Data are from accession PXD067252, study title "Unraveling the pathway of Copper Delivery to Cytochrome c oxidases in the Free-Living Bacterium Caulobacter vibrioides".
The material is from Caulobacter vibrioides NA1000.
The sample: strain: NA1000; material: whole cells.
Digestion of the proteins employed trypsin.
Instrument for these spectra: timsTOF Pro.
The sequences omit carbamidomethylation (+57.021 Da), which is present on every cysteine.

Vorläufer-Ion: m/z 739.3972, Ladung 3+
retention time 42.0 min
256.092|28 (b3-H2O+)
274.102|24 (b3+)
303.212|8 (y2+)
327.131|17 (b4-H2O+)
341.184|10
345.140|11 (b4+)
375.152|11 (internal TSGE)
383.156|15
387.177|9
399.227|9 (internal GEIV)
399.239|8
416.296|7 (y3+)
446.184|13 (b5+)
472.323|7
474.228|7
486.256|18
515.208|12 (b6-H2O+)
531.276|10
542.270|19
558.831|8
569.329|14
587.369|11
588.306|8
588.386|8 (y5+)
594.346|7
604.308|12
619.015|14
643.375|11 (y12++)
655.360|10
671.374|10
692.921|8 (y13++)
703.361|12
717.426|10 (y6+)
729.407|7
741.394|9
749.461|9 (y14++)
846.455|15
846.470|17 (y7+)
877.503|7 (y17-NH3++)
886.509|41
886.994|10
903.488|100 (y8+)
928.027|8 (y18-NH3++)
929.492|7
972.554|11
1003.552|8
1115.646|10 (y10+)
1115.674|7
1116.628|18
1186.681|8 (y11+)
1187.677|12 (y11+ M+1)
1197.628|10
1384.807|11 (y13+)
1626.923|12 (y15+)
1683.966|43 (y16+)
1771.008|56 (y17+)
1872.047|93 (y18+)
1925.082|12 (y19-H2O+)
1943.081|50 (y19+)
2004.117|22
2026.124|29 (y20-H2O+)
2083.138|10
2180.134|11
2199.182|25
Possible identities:
- GDTATSGEIVVALVGEEATLKR | 99%
Mods: none; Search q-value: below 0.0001; Taxon: Caulobacter vibrioides; Measured neutral mass: 2215.170 Da; Order not fixed by the main ion series: G1-T3, L13-V14, A18-T19, K21-R22